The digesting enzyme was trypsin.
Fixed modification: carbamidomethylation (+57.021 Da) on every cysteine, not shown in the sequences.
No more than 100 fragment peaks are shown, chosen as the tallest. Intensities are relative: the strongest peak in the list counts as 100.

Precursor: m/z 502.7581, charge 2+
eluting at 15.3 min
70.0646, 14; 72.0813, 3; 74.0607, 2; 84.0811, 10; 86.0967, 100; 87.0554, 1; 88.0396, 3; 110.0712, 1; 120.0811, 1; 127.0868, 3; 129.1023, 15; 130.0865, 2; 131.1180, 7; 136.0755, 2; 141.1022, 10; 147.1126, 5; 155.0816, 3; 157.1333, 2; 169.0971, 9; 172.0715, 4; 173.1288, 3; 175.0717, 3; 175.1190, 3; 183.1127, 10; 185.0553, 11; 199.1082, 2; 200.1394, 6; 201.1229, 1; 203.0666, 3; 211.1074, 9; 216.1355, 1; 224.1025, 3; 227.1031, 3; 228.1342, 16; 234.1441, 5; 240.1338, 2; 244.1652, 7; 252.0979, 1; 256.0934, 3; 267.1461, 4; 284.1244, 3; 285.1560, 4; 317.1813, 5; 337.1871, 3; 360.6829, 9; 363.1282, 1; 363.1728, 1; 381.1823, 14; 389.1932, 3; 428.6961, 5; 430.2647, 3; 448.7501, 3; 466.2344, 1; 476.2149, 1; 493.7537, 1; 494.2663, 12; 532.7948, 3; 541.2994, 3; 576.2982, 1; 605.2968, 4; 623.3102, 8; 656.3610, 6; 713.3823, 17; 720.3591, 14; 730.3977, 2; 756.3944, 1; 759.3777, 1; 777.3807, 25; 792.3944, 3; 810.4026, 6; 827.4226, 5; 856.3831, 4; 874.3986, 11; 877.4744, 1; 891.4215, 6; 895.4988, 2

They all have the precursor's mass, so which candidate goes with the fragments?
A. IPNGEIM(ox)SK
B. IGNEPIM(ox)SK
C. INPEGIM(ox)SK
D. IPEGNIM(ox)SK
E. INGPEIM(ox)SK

INGPEIM(ox)SK, choice E. How many b and y ions match? 6 for A, 8 for B, 8 for C, 5 for D and 12 for E.

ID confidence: 99%
Matched peaks:
70.0646  P immonium
84.0811  K-NH3 immonium
86.0967  L/I immonium
87.0554  N immonium
127.0868  GP-CO internal
129.1023  y1-H2O
130.0865  y1-NH3
147.1126  y1
155.0816  GP internal
172.0715  NG internal
199.1082  PE-CO internal
200.1394  a2
211.1074  b2-NH3
216.1355  y2-H2O
227.1031  PE internal
228.1342  b2
234.1441  y2
267.1461  b3-H2O
284.1244  GPE internal
285.1560  b3
317.1813  y3-CH4SO
360.6829  y6^2
363.1728  y3-H2O
381.1823  y3
389.1932  y7^2
430.2647  y4-CH4SO
493.7537  p-H2O^2
494.2663  y4
605.2968  y5-H2O
623.3102  y5
656.3610  y6-CH4SO
713.3823  y7-CH4SO
720.3591  y6
759.3777  y7-H2O
777.3807  y7
827.4226  y8-CH4SO
874.3986  y8-NH3
891.4215  y8